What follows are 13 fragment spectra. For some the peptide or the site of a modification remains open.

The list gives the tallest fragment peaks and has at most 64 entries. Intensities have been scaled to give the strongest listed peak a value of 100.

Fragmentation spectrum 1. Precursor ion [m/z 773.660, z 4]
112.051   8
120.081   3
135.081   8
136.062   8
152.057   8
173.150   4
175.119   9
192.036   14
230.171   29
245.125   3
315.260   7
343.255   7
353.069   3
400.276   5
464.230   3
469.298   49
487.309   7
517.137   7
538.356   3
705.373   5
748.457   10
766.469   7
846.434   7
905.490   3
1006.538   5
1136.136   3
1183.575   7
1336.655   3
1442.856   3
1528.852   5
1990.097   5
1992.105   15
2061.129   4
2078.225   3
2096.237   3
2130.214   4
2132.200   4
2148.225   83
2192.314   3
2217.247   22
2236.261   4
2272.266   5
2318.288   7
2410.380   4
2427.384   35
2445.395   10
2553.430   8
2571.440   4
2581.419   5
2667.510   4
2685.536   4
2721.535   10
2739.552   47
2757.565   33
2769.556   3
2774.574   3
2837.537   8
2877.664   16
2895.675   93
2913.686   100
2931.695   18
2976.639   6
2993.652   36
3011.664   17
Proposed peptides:
1) [TMT6plex]-IGS[Phospho]PLS[Phospho]PK[TMT6plex]K[TMT6plex]NSETSILQAMSR, probability 90%
2) [TMT6plex]-IGS[Phospho]PLSPK[TMT6plex]K[TMT6plex]NS[Phospho]ETSILQAMSR, probability 5%
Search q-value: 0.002
Assignments (top candidate):
y1: 175.119
whole tag: 230.171
y2-NH3: 245.125
a1: 315.260
b1: 343.255
b2: 400.276
y4: 464.230
b3-H3PO4: 469.298
y6: 705.373
b6-H3PO4: 846.434
y8: 905.490
y9: 1006.538
y12: 1336.655
y15-H2O: 2130.214
y15: 2148.225
y16-H3PO4: 2217.247
y18-H3PO4: 2427.384

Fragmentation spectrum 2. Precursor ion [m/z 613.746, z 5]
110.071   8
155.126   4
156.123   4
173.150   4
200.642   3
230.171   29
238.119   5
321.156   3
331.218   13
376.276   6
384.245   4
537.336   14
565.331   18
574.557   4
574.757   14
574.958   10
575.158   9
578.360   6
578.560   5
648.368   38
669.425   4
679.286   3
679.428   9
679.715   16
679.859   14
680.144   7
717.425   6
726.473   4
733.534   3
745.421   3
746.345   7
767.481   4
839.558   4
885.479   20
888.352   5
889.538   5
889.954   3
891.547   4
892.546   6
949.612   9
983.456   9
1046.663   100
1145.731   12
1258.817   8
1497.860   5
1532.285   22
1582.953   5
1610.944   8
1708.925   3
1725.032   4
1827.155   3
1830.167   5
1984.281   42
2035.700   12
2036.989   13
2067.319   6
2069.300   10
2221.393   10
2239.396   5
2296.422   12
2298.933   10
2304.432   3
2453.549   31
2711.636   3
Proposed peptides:
1) [TMT6plex]-TPHT[Phospho]PGT[Phospho]PK[TMT6plex]SAILVPSEK[TMT6plex]K[TMT6plex], probability 90%
2) [TMT6plex]-TPHT[Phospho]PGTPK[TMT6plex]S[Phospho]AILVPSEK[TMT6plex]K[TMT6plex], probability 5%
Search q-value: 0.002
Assignments (top candidate):
immonium H: 110.071
whole tag: 230.171
b1: 331.218
y1: 376.276
a3: 537.336
b3: 565.331
b4-H3PO4: 648.368
int PK[TMT6plex]SAI: 726.473
y2: 733.534
b5-H3PO4: 745.421
b4: 746.345
int PK[TMT6plex]SAIL: 839.558
y4: 949.612
b7-H3PO4: 983.456
y5: 1046.663
y6: 1145.731
y7: 1258.817
b12-H3PO4: 1708.925
y12: 1984.281
y13-H3PO4: 2067.319
y15-H3PO4: 2221.393

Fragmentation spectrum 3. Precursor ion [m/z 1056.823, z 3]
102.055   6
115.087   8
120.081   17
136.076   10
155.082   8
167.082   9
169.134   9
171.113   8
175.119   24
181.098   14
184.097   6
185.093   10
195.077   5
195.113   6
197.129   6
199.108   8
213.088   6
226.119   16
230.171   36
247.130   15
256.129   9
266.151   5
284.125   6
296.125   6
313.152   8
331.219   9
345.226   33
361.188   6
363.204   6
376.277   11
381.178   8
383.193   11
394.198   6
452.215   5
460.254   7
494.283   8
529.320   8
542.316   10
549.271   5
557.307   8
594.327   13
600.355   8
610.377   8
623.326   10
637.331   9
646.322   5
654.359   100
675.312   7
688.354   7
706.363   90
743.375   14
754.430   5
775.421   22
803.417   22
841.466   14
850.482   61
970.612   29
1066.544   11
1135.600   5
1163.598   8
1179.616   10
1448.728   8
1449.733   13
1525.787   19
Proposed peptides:
1) [TMT6plex]-TYET[Phospho]PPPS[Phospho]PGLDPTFSNQPVPPDAVR, probability 75%
2) [TMT6plex]-TYET[Phospho]PPPSPGLDPT[Phospho]FSNQPVPPDAVR, probability 10%
Assignments (top candidate):
immonium E: 102.055
immonium F: 120.081
immonium Y: 136.076
int PG: 155.082
int PV-CO: 169.134
int GL: 171.113
y1: 175.119
int PT-H2O: 181.098
int DP-CO: 185.093
int PP: 195.113
int PV: 197.129
int PT: 199.108
int DP: 213.088
int QP: 226.119
whole tag: 230.171
int PDA: 284.125
b1: 331.219
y3: 345.226
int PPDA: 381.178
int PGLD: 383.193
y4: 460.254
b2: 494.283
y5: 557.307
b3: 623.326
y6-NH3: 637.331
y6: 654.359
int PTFSNQ: 675.312
b4-H3PO4: 706.363
b5-H3PO4: 803.417
y8: 850.482
y11: 1179.616

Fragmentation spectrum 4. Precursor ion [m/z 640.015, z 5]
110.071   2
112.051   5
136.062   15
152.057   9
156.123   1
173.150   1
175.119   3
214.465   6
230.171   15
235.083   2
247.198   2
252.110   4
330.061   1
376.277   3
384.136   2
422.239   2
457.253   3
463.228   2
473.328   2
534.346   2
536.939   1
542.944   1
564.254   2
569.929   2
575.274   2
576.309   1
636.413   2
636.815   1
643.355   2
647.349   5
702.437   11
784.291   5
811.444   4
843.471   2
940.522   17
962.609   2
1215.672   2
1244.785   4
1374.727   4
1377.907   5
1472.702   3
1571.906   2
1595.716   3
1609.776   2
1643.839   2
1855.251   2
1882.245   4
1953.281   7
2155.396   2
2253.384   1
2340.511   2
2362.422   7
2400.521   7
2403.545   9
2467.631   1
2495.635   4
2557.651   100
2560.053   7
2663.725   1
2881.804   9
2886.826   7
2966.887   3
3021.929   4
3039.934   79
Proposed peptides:
1) [TMT6plex]-K[TMT6plex]K[TMT6plex]PQK[TMT6plex]VAGGAAPSK[TMT6plex]PASAK[TMT6plex], probability 90%
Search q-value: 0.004
Assignments:
whole tag: 230.171
y1: 376.277
y3: 534.346
parent-H2O^5: 636.413
y5: 702.437
b10: 1882.245
b11: 1953.281

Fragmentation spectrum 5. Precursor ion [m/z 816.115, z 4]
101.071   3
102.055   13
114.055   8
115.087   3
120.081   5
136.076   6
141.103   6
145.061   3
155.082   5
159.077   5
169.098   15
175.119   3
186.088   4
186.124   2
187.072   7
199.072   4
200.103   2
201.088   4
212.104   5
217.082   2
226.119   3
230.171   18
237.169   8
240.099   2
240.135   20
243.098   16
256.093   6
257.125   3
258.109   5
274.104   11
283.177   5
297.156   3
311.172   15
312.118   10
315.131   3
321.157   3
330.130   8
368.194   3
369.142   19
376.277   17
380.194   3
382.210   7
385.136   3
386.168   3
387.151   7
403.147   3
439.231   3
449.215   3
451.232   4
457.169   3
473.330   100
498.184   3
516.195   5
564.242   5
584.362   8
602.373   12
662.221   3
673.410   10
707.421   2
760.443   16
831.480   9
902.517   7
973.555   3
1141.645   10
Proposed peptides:
1) [Acetyl]-AESGESGGPPGS[Phospho]QDSAAGAEGAGAPAAAASAEPK[TMT6plex], probability 40%
2) [Acetyl]-AESGESGGPPGSQDS[Phospho]AAGAEGAGAPAAAASAEPK[TMT6plex], probability 35%
3) [Acetyl]-AESGES[Phospho]GGPPGSQDSAAGAEGAGAPAAAASAEPK[TMT6plex], probability 10%
Assignments (top candidate):
immonium Q: 101.071
immonium E: 102.055
b1: 114.055
int AP-CO: 141.103
int SG: 145.061
int GP: 155.082
int SA: 159.077
int AP: 169.098
int GAG: 186.088
int GE: 187.072
int ES-H2O: 199.072
int AAG: 200.103
int AE: 201.088
int GGP: 212.104
int ES: 217.082
int GAP: 226.119
whole tag: 230.171
y2++: 237.169
int GAE-H2O: 240.099
int APA: 240.135
b2: 243.098
int ESG-H2O: 256.093
int GAGA: 257.125
int GAE: 258.109
int ESG: 274.104
int AGAP: 297.156
int APAA: 311.172
b3-H2O: 312.118
int GAEG: 315.131
b3: 330.130
b4-H2O: 369.142
y1: 376.277
int PAAAA: 382.210
b4: 387.151
int ESGE: 403.147
y2: 473.330
b5-H2O: 498.184
b5: 516.195
y3-H2O: 584.362
y3: 602.373
int PPGS[Phospho]QD: 662.221
y4: 673.410
y5: 760.443
y6: 831.480
y7: 902.517
y8: 973.555
y10: 1141.645

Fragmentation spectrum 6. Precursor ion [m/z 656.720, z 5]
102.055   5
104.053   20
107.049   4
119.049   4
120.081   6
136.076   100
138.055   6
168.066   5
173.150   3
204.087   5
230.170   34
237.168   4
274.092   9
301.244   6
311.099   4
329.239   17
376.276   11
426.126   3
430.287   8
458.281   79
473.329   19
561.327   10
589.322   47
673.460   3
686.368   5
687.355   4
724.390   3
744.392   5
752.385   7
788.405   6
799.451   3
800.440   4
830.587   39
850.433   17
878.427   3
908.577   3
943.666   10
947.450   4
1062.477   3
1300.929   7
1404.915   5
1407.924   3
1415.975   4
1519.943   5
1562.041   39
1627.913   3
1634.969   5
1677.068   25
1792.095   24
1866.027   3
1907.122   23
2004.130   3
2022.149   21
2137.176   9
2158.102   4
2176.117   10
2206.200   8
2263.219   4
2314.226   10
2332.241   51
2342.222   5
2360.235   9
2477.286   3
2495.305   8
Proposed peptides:
1) [TMT6plex]-VEMYS[Phospho]GS[Phospho]DDDDDFNK[TMT6plex]LPK[TMT6plex]K[TMT6plex], probability 99%
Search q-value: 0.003
Assignments:
immonium E: 102.055
immonium M: 104.053
immonium F: 120.081
immonium Y: 136.076
whole tag: 230.170
a1: 301.244
b1: 329.239
y1: 376.276
a2: 430.287
b2: 458.281
a3: 561.327
b3: 589.322
a4: 724.390
b4: 752.385
y3: 830.587
b6-H3PO4: 878.427
y4: 943.666
y5: 1300.929
y7: 1562.041
y8: 1677.068
y9: 1792.095
y10: 1907.122
y11-H2O: 2004.130
y11: 2022.149
y12: 2137.176
y13-H3PO4: 2206.200
y14-H3PO4: 2263.219

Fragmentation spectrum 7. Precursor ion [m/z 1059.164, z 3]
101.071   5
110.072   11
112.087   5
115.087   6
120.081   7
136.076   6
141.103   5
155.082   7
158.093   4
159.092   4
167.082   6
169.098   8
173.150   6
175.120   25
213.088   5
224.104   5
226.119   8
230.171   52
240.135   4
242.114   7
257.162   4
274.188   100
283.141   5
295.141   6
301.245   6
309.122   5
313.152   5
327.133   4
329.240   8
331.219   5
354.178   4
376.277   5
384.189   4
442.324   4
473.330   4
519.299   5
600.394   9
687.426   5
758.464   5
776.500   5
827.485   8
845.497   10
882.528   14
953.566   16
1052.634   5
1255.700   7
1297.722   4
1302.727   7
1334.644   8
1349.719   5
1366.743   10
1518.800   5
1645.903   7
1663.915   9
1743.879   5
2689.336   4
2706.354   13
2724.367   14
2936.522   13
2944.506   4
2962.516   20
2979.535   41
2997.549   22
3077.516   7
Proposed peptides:
1) [TMT6plex]-TTSPGGRPSARS[Phospho]PLS[Phospho]PTETFSWPDVR, probability 80%
Assignments:
immonium R-NH3: 112.087
immonium F: 120.081
y1-NH3: 158.093
immonium W: 159.092
y1: 175.120
int SPG-H2O: 224.104
whole tag: 230.171
int SPG: 242.114
y2-NH3: 257.162
y2: 274.188
b1: 331.219
b3: 519.299
b11: 1297.722
y11: 1334.644
b12-H3PO4: 1366.743
b15-H3PO4: 1743.879

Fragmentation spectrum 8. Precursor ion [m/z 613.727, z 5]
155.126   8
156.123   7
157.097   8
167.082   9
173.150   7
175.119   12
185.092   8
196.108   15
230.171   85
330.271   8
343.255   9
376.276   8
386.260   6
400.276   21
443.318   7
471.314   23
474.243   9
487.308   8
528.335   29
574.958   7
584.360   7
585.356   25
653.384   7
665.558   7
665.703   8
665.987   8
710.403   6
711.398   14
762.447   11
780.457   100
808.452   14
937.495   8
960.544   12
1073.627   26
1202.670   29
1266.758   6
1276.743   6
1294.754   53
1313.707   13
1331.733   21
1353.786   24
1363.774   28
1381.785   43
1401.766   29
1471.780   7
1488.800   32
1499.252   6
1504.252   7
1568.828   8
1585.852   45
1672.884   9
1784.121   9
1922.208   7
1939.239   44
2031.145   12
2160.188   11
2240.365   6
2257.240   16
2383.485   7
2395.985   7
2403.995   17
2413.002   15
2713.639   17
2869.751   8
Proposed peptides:
1) [TMT6plex]-LGAGGGS[Phospho]PEK[TMT6plex]SPSAQELK[TMT6plex]EQGNR, probability 98%
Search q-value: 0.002
Assignments:
int SP-CO: 157.097
int SP-H2O: 167.082
y1: 175.119
int SP: 185.092
whole tag: 230.171
b1: 343.255
b2: 400.276
a3: 443.318
b3: 471.314
y4: 474.243
int EK[TMT6plex]: 487.308
b4: 528.335
int PEK[TMT6plex]: 584.360
b5: 585.356
b7-H3PO4: 711.398
b8-H3PO4: 808.452
b9-H3PO4: 937.495
y6: 960.544
y7: 1073.627
y8: 1202.670
b10-H3PO4: 1294.754
y9-NH3: 1313.707
b11-H3PO4: 1381.785
y10: 1401.766
y11-NH3: 1471.780
y11: 1488.800
y12-NH3: 1568.828
y12: 1585.852
y13: 1672.884

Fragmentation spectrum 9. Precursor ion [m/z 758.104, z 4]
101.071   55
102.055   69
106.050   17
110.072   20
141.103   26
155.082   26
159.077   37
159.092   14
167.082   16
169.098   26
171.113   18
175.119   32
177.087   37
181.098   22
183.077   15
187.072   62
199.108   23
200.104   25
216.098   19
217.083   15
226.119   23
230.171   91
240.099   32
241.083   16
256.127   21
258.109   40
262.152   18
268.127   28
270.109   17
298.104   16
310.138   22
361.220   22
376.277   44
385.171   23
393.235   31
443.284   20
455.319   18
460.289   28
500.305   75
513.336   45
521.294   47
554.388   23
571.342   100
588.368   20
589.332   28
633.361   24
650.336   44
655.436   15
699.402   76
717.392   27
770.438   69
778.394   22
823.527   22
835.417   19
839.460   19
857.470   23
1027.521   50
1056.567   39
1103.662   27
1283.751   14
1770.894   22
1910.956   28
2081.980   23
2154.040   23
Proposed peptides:
1) [TMT6plex]-YQEQGGEAS[Phospho]PQRTWEQQQEVVSR, probability 95%
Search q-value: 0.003
Assignments:
immonium Q: 101.071
immonium E: 102.055
immonium W: 159.092
y1: 175.119
whole tag: 230.171
int GEA-H2O: 240.099
int GEA: 258.109
y2: 262.152
y3: 361.220
b1: 393.235
y4: 460.289
b2: 521.294
y5: 589.332
b3: 650.336
y6: 717.392
b4: 778.394
b5: 835.417
y14: 1770.894
y16-H3PO4: 1910.956
y19-H3PO4: 2154.040

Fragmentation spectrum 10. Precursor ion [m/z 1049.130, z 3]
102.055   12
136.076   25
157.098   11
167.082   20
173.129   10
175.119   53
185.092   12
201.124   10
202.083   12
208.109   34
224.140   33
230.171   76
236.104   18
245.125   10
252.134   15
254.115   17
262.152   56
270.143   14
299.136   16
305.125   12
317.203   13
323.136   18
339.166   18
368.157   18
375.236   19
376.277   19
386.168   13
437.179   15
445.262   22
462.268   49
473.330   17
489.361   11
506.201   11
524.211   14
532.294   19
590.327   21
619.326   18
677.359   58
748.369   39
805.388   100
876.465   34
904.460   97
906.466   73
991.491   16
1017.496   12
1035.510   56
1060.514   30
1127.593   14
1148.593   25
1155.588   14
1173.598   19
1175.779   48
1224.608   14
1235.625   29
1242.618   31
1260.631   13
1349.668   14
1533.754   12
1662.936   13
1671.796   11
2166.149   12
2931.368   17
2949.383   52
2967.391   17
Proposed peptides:
1) [TMT6plex]-SQSSEGVSS[Phospho]LSSS[Phospho]PSNSLETQSQSLSR, probability 60%
2) [TMT6plex]-SQSSEGVSSLS[Phospho]SS[Phospho]PSNSLETQSQSLSR, probability 10%
3) [TMT6plex]-SQSSEGVSSLSS[Phospho]S[Phospho]PSNSLETQSQSLSR, probability 10%
4) [TMT6plex]-SQSSEGVSS[Phospho]LSS[Phospho]SPSNSLETQSQSLSR, probability 10%
Assignments (top candidate):
immonium E: 102.055
int GV: 157.098
int PS-H2O: 167.082
int LS-CO: 173.129
y1: 175.119
int PS: 185.092
int LS: 201.124
int SN: 202.083
whole tag: 230.171
y2-NH3: 245.125
y2: 262.152
int PSN: 299.136
b1: 317.203
y3: 375.236
int PSNS: 386.168
b2: 445.262
y4: 462.268
b3: 532.294
y5: 590.327
b4: 619.326
y6: 677.359
b5: 748.369
b6: 805.388
a7: 876.465
b7: 904.460
y8: 906.466
b8: 991.491
y9-H2O: 1017.496
y9: 1035.510
b9-H3PO4: 1060.514
y10: 1148.593
b10-H3PO4: 1173.598
y11: 1235.625
b11-H3PO4: 1260.631
y12: 1349.668
y14: 1533.754

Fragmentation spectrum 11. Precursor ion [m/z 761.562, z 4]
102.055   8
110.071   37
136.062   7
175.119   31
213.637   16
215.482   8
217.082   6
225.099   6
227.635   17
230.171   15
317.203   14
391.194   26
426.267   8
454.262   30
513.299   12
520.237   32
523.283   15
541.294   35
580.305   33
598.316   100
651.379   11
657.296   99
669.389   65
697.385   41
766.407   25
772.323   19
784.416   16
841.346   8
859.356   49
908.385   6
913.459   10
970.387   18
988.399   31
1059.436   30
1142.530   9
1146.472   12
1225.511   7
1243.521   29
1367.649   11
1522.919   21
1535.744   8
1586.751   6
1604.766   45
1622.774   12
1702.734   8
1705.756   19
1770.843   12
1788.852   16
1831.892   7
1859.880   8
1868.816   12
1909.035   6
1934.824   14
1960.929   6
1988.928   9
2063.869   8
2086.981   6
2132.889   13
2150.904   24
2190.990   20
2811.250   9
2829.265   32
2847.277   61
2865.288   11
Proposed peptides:
1) [TMT6plex]-SHSGVSENDS[Phospho]RPAS[Phospho]PSAESDHESER, probability 98%
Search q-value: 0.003
Assignments:
immonium E: 102.055
immonium H: 110.071
y1: 175.119
int SE: 217.082
int HS: 225.099
b2++: 227.635
whole tag: 230.171
b1: 317.203
y3: 391.194
a2: 426.267
b2: 454.262
a3: 513.299
y4: 520.237
b3-H2O: 523.283
b3: 541.294
b4-H2O: 580.305
b4: 598.316
y5: 657.296
a5: 669.389
b5: 697.385
b6-H2O: 766.407
y6: 772.323
b6: 784.416
y7-H2O: 841.346
y7: 859.356
b7: 913.459
y8-H2O: 970.387
y8: 988.399
y9: 1059.436
b9: 1142.530
y10: 1146.472
y11-H2O: 1225.511
y11: 1243.521
b11-H3PO4: 1367.649
b13-H3PO4: 1535.744
b14-H3PO4: 1702.734

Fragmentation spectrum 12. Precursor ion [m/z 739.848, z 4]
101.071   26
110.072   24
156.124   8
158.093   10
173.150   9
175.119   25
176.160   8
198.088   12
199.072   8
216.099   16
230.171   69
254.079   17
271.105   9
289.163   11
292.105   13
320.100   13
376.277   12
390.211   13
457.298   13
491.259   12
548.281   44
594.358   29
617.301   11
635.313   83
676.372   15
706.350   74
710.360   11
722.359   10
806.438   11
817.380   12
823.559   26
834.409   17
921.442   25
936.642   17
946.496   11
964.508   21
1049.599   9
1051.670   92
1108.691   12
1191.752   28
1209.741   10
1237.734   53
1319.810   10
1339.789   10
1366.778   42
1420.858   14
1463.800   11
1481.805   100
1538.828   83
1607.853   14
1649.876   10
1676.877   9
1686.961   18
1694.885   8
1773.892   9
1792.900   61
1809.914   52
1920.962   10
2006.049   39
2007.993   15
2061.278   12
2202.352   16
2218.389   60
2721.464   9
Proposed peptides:
1) [TMT6plex]-VK[TMT6plex]HLDGEEDGS[Phospho]SDQSQASGTTGGR, probability 50%
2) [TMT6plex]-VK[TMT6plex]HLDGEEDGSS[Phospho]DQSQASGTTGGR, probability 45%
Assignments (top candidate):
immonium Q: 101.071
immonium H: 110.072
y1-NH3: 158.093
y1: 175.119
int QS-H2O: 198.088
int QS: 216.099
whole tag: 230.171
y3: 289.163
y4: 390.211
y5: 491.259
y6: 548.281
y7-H2O: 617.301
y7: 635.313
y8: 706.350
y9-NH3: 817.380
b3: 823.559
y9: 834.409
y10: 921.442
b4: 936.642
b5: 1051.670
b6: 1108.691
a7: 1209.741
b7: 1237.734
b8: 1366.778
b9-H2O: 1463.800
b9: 1481.805
b10: 1538.828
b11-H3PO4: 1607.853
b12-H3PO4: 1694.885
b13-H3PO4: 1809.914

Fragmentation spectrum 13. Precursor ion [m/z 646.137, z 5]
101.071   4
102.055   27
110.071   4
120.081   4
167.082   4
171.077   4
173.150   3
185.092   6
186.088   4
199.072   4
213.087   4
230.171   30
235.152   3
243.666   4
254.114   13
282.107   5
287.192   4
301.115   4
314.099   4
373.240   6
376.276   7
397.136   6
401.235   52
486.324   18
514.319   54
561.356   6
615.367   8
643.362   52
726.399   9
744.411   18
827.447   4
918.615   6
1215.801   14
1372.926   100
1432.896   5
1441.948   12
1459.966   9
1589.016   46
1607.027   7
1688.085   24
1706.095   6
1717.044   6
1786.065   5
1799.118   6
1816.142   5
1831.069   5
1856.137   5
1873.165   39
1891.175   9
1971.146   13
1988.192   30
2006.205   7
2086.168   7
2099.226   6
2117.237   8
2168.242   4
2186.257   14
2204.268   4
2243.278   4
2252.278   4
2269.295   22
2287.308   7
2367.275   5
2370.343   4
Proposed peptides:
1) [TMT6plex]-GNIETT[Phospho]SEDGQVFS[Phospho]PK[TMT6plex]K[TMT6plex]GQK[TMT6plex], probability 40%
2) [TMT6plex]-GNIETTS[Phospho]EDGQVFS[Phospho]PK[TMT6plex]K[TMT6plex]GQK[TMT6plex], probability 35%
3) [TMT6plex]-GNIETT[Phospho]S[Phospho]EDGQVFSPK[TMT6plex]K[TMT6plex]GQK[TMT6plex], probability 25%
Assignments (top candidate):
immonium Q: 101.071
immonium E: 102.055
immonium F: 120.081
int GQ: 186.088
whole tag: 230.171
b1: 287.192
int DGQ: 301.115
a2: 373.240
y1: 376.276
b2: 401.235
a3: 486.324
b3: 514.319
y3: 561.356
a4: 615.367
b4: 643.362
b5-H2O: 726.399
b5: 744.411
b6-H3PO4: 827.447
y4: 918.615
y6: 1372.926
y7-H3PO4: 1441.948
y8-H3PO4: 1589.016
y9-H3PO4: 1688.085
y9: 1786.065
y10-H3PO4: 1816.142
y11-H3PO4: 1873.165
y11: 1971.146
y12-H3PO4: 1988.192
y12: 2086.168
y13-H3PO4: 2117.237
y14-H3PO4: 2204.268

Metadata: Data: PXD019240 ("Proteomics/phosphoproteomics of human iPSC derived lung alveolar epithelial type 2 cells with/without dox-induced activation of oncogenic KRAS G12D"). Organism(s): Homo sapiens. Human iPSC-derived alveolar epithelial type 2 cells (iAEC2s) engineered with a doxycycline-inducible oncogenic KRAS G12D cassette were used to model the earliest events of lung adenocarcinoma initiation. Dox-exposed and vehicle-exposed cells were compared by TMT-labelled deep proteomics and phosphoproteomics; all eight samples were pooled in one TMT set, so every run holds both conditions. Proteolysis: trypsin. Measurements were performed with Q Exactive HF-X as the instrument. Multiply charged fragments may be listed at their singly charged m/z, since the data were charge-deconvoluted.